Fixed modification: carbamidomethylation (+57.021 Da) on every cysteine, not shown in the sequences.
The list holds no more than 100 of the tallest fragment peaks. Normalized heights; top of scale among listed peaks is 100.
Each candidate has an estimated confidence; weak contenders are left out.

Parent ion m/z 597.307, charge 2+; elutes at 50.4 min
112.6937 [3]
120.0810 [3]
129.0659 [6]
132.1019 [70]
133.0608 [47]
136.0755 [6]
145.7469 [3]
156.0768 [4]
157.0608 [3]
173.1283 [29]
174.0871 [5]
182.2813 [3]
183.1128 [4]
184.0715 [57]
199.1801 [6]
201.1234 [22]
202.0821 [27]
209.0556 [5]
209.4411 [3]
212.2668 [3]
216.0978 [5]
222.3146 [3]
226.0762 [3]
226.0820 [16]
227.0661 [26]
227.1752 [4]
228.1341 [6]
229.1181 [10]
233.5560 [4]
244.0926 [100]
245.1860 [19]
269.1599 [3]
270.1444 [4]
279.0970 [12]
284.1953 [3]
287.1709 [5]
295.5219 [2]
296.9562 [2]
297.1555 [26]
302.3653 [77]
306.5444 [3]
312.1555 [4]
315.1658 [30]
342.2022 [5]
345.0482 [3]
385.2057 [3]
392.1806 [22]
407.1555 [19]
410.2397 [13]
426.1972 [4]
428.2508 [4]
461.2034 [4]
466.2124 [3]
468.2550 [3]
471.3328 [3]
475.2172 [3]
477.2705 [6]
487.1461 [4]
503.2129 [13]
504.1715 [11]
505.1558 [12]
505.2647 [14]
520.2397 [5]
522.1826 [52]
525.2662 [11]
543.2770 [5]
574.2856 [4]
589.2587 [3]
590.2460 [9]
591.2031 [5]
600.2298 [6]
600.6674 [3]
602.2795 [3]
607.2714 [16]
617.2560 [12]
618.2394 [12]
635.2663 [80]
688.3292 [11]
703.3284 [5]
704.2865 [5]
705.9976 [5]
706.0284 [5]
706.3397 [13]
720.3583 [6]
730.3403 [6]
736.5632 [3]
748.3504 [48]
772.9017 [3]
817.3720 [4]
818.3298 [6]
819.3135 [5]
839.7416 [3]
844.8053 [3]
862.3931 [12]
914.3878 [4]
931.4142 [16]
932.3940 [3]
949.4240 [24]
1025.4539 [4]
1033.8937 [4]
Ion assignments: 132.1019 is y(1); 136.0755 is imm. Y; 173.1283 is internal SI-CO; 174.0871 is internal NS-CO; 183.1128 is internal SI-H2O; 184.0715 is internal NS-H2O; 201.1234 is internal SI; 202.0821 is internal NS; 216.0978 is a(2); 226.0820 is b(2)-H2O; 227.0661 is b(2)-NH3; 227.1752 is y(2)-H2O; 228.1341 is internal IN; 229.1181 is internal DL; 244.0926 is b(2); 245.1860 is y(2); 279.0970 is internal YD; 297.1555 is internal INS-H2O; 315.1658 is internal INS; 342.2022 is internal DLI; 392.1806 is internal YDL; 407.1555 is b(3); 428.2508 is y(4)-H2O; 504.1715 is b(4)-H2O; 505.1558 is b(4)-NH3; 505.2647 is internal YDLI; 520.2397 is internal QYDL; 522.1826 is b(4); 607.2714 is a(5); 617.2560 is b(5)-H2O; 618.2394 is b(5)-NH3; 635.2663 is b(5); 720.3583 is a(6); 730.3403 is b(6)-H2O; 748.3504 is b(6); 862.3931 is b(7); 931.4142 is b(8)-H2O; 932.3940 is b(8)-NH3; 949.4240 is b(8)
Peptide: DQYDLINSIL
ID confidence: 99%
Lower-ranked matches: none in contention
Modified residues: none
Chemical formula: C53H84N12O19
Explained intensity: 69%
Backbone bonds with an ion: 8 of 9
Precursor neutral mass: 1192.599 Da
Specificity: one end was not made by the enzyme

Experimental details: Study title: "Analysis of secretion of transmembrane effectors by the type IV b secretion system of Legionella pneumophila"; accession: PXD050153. Source organism: Legionella pneumophila. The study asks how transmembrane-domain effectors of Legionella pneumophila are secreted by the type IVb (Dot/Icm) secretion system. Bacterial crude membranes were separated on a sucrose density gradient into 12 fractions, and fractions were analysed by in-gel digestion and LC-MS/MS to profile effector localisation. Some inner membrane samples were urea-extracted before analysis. enzyme=trypsin. Fragmentation was carried out by HCD, with Q Exactive as the instrument.